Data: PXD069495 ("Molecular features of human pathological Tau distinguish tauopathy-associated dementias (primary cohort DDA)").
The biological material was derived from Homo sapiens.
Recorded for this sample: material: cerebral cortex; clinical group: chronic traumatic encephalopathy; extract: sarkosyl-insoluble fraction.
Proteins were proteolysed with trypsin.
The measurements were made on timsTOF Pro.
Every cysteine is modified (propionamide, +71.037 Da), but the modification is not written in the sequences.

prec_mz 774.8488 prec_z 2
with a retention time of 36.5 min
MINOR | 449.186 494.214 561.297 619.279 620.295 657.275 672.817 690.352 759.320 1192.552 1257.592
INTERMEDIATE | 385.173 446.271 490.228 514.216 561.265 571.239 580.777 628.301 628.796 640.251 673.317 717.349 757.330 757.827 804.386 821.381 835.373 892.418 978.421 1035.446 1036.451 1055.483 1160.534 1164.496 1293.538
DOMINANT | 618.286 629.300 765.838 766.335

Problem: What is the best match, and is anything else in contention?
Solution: [Acetyl]-AAAEEGCSVGAEADR, 90%

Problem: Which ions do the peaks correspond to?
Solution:
385.173	b4
490.228	y4
514.216	b5
561.265	y5
571.239	b6
618.286	y6
717.349	y7
765.838	p-18(2+)
804.386	y8
978.421	y9
1035.446	y10
1036.451	y10 13C
1164.496	y11
1293.538	y12

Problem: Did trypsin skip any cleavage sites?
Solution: Zero.

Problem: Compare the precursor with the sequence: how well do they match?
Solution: Referenced to the computed m/z of 774.8334, the error is +19.9 ppm.

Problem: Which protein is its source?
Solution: Peroxisomal biogenesis factor 19 (PEX19, P40855), residues 2 to 16.

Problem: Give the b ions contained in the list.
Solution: b4, b5 and b6.